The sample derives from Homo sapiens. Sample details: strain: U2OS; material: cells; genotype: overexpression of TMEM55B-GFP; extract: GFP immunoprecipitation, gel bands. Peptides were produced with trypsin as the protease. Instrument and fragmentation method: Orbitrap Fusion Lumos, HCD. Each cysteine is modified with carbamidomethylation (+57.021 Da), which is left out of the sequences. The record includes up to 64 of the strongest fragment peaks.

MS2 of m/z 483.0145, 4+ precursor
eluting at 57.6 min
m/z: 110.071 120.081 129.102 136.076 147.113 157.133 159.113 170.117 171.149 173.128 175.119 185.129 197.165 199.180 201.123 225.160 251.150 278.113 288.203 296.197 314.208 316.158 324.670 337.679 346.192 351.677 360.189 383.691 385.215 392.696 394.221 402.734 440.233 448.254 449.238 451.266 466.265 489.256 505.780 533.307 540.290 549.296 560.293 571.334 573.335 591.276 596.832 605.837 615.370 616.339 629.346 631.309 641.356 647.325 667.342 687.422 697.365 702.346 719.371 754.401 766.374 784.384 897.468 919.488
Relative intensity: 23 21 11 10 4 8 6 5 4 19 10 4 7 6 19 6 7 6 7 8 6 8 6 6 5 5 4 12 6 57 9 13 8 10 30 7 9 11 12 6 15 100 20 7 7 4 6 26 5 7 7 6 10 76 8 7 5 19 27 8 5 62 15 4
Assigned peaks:
549.296 y_9++
647.325 y_5+
784.384 y_6+
392.696 y_6++
449.238 y_7++
719.371 b_6+
605.837 y_10++
110.071 imm H
120.081 imm F
560.293 y_4+
702.346 b_6-NH3+
201.123 internal-LS
173.128 internal-LS-CO
540.290 y_9-H2O++
897.468 y_7+
505.780 y_8++
383.691 y_6-H2O++
129.102 b_2++
489.256 y_3+
175.119 y_1+
641.356 y_11++
440.233 y_7-H2O++
157.133 internal-AL-CO
296.197 internal-LSL-H2O
316.158 b_5-NH3++
451.266 internal-SLIH
251.150 internal-IH
573.335 b_10++
596.832 y_10-H2O++
533.307 b_4+
631.309 b_5-NH3+
314.208 internal-LSL
324.670 b_5++
766.374 y_6-H2O+
351.677 b_6-NH3++
185.129 internal-AL
360.189 b_6++
919.488 b_8+
Peptide: KKFEDALSLIHSAWQR (99%)
Modifications: none | Theoretical neutral mass: 1928.0268 Da | Explained intensity: 80% | Bonds covered: 12 of 15 | Source protein: Pleckstrin homology domain-containing family M member 2 (PLEKHM2, Q8IWE5) | Residues the ladder does not order: F3-E4, W14-Q15